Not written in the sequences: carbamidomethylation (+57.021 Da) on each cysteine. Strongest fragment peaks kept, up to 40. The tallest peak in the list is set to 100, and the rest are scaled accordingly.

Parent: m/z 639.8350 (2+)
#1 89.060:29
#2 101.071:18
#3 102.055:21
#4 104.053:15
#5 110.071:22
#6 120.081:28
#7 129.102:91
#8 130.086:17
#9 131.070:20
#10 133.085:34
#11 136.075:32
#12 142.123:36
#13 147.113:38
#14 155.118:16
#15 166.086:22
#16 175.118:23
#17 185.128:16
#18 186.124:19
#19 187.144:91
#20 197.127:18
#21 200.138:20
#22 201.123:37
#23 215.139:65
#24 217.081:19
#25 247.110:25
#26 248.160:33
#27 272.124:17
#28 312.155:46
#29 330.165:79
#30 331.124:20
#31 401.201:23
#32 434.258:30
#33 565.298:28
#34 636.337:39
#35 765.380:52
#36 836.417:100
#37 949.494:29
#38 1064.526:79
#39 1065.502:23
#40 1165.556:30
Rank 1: ITDLAEAMSVTK
Probability correct: 0.99
Mods: none
Error: +1.4 ppm
Intensity explained: 70%
Source protein: Iron dependent repressor DNA binding domain protein (HMP0721_0939, E6MG06)
Order not shown by the fragments: I1-T2, S9-V10
Peak identities: 102.055 is immonium E; 104.053 is immonium M; 129.102 is y1-H2O; 130.086 is y1-NH3; 147.113 is y1; 185.128 is internal LA; 187.144 is a2; 197.127 is b2-H2O; 201.123 is internal VT; 215.139 is b2; 217.081 is internal TD; 248.160 is y2; 272.124 is internal AEA; 312.155 is b3-H2O; 330.165 is b3; 401.201 is internal TDLA; 434.258 is y4; 565.298 is y5; 636.337 is y6; 765.380 is y7; 836.417 is y8; 949.494 is y9; 1064.526 is y10

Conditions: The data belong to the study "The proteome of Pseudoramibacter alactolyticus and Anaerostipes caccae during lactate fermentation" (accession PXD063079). Organisms in this study: Anaerostipes caccae and Pseudoramibacter alactolyticus. Sample details: material: cells; time: mid-exponential phase. Digest: trypsin. Acquired on Q Exactive with HCD.